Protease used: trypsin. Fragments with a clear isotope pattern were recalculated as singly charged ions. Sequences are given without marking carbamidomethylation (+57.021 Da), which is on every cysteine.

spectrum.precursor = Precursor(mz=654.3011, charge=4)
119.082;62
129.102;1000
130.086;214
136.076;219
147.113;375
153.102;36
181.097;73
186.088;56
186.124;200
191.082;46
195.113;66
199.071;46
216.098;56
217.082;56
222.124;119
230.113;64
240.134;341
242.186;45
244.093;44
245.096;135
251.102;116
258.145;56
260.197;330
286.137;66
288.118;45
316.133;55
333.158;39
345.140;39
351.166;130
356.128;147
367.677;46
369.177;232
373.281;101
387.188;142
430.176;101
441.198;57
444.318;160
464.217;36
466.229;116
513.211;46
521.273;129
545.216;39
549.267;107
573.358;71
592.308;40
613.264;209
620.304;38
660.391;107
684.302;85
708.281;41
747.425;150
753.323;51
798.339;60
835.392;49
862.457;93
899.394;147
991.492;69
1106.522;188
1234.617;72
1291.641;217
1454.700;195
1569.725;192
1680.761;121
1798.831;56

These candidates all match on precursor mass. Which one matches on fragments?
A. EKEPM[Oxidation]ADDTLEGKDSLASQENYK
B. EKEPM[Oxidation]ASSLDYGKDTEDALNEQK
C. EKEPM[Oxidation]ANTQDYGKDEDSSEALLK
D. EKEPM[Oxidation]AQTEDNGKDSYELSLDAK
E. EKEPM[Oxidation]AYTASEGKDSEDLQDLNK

EKEPM[Oxidation]ANTQDYGKDEDSSEALLK, listed as C.

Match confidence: very strong, 99%
Fragment assignments: 129.102 = y1-H2O, 130.086 = y1-NH3, 136.076 = imm. Y, 147.113 = y1, 186.088 = int(AN), 186.124 = int(GK), 199.071 = int(SE-H2O), 216.098 = int(NT), 217.082 = int(SE), 230.113 = int(TQ), 240.134 = b2-H2O, 242.186 = y2-H2O, 244.093 = int(QD), 245.096 = int(PM[Oxidation]), 258.145 = b2, 260.197 = y2, 288.118 = int(SEA), 316.133 = int(PM[Oxidation]A), 345.140 = int(TQD), 369.177 = b3-H2O, 373.281 = y3, 387.188 = b3, 430.176 = int(PM[Oxidation]AN), 444.318 = y4, 464.217 = int(DYGK), 466.229 = b4-H2O, 573.358 = y5, 613.264 = b5-H2O, 660.391 = y6, 684.302 = b6-H2O, 747.425 = y7, 798.339 = b7-H2O, 862.457 = y8, 899.394 = b8-H2O, 991.492 = y9, 1106.522 = y10, 1234.617 = y11, 1291.641 = y12, 1454.700 = y13, 1569.725 = y14, 1680.761 = y15-NH3, 1798.831 = y16